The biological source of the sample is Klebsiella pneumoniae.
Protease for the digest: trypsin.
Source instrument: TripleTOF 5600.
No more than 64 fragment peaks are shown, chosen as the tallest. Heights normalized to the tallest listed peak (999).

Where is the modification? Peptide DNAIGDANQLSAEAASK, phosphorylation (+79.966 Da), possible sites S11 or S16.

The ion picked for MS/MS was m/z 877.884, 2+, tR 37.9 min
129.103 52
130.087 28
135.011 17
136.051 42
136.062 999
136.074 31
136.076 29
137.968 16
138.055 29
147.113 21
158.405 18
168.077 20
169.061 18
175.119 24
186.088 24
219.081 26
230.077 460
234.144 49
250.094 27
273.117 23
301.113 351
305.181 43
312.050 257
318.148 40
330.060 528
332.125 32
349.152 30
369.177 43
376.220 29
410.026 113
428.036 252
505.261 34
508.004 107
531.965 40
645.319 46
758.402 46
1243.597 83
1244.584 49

Fits S11, not S16: y2 at 234.144, y3 at 305.181 and y5 at 505.261. With the modification at S11, the peptide reads DNAIGDANQLS[+79.9663]AEAASK.

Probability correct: 99%
Peak labels: y1-H2O = 129.10, y1-NH3 = 130.09, y1 = 147.11, b2 = 230.08, y2 = 234.14, a3 = 273.12, b3 = 301.11, y3 = 305.18, y4 = 376.22, y5 = 505.26, y7-H3PO4 = 645.32, y8-H3PO4 = 758.40, y13-H3PO4 = 1243.60